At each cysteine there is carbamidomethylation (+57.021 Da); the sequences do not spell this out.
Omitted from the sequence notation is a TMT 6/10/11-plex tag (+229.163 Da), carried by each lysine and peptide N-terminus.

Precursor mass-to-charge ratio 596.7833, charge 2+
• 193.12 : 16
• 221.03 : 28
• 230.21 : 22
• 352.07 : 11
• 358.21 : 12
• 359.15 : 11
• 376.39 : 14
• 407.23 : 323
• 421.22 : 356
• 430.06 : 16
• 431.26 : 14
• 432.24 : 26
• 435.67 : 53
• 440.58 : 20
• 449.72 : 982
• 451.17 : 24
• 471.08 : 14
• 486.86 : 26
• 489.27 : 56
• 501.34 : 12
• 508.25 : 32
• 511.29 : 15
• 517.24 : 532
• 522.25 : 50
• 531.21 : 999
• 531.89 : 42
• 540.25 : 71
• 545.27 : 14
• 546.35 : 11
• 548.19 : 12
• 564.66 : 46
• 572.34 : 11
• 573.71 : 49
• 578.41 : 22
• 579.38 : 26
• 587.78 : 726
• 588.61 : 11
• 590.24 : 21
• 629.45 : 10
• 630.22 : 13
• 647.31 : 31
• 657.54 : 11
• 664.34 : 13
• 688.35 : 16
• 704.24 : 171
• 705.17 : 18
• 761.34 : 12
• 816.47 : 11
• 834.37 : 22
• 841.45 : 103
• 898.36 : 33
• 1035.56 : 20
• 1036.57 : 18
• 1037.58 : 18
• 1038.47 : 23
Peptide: EACGGHGYL (99%)
Modified residues: only the fixed ones
Theoretical neutral mass: 1191.5545 Da
Cleavages seen: 7 of 8
Species: Rattus norvegicus
Residues whose order the peaks leave open: A2-C3
Labelled peaks:
  421.22 b6^2
  449.72 b7^2
  489.27 y4
  531.21 b8^2
  587.78 precursor-18^2
  590.24 b3
  647.31 b4
  704.24 b5
  705.17 b5 isotope
  834.37 y8
  841.45 b6
  898.36 b7

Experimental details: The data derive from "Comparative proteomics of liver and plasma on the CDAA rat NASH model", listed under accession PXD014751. Source organism: Rattus norvegicus. Sample details: strain: Han Wistar (RjHan:WI); time: 12 weeks on diet; diet: CDAA and CSAA animals mixed in one TMT plex. Protease used: trypsin. Which instrument and fragmentation? Orbitrap Fusion Lumos and CID. Fragment tolerance: 0.5 m/z.